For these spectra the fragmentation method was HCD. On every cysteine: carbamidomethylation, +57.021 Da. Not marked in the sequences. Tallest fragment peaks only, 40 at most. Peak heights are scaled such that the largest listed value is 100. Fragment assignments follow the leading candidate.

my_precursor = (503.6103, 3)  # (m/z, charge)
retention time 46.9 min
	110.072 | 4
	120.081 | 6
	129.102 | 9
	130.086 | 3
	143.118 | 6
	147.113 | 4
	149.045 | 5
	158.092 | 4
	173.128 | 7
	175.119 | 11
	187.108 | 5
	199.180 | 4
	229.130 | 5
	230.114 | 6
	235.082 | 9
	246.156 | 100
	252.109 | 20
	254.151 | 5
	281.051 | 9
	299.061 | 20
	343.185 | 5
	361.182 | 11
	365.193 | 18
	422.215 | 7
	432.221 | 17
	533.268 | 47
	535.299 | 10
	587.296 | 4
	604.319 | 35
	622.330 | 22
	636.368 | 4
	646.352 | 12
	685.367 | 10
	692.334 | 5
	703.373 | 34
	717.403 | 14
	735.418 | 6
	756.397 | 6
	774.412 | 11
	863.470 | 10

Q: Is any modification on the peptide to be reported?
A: No, none.

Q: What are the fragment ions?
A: y1 +R = 175.119 | y2 +A = 246.156 | y3 +D = 361.182 | y4 +A = 432.221 | y5 +T = 533.268 | y6 +L = 646.352 | y7 +G = 703.373 | y8 +A = 774.412 | b2 +NH = 252.109 | b3 +I = 365.193 | b4 +G = 422.215 | b5 +I = 535.299 | b6 +S = 622.330 | b7 +I = 735.418 | b9 +AG = 863.470 | y1-NH3 = 158.092 | y2-NH3 = 229.130 | y7-H2O = 685.367 | y7-H2O++ = 343.185 | y8-H2O = 756.397 | b2-NH3 = 235.082 | b6-H2O = 604.319 | b7-H2O = 717.403 | imm. H = 110.072

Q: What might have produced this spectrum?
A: NHIGISIAGLTADAR - 99%

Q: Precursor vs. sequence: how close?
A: theoretical_mz=503.6108; error=-1.1 ppm.

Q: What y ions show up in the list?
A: y1, y2, y3, y4, y5, y6, y7 and y8.